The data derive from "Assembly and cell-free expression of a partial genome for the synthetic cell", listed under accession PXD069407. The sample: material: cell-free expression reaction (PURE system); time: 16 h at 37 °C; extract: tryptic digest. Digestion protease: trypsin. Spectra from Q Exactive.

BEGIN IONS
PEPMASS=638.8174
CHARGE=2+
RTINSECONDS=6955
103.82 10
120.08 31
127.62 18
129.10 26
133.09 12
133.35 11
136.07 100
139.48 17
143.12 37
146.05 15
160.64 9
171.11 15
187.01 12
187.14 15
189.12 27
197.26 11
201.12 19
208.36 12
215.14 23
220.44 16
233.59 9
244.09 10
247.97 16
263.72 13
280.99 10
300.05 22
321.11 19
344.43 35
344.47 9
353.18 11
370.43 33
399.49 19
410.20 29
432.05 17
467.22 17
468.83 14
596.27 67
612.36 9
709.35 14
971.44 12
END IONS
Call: [-17.0265]-QAGLGGEIICYVA
Reliability: 0.99
Formula: C57H89N13O18S; Precursor error: +2.6 ppm; Cleavages seen: 6 of 12; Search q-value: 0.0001; Neutral mass: 1275.620 Da; Order not fixed by the main ion series: Q1-L4, I9-Y11, V12-A13
Assignments: [(136.07, "Y immonium"), (171.11, "y(2)-H2O"), (189.12, "y(2)"), (244.09, "internal-GGE"), (353.18, "b(4)"), (410.20, "b(5)"), (467.22, "b(6)"), (596.27, "b(7)"), (709.35, "b(8)")]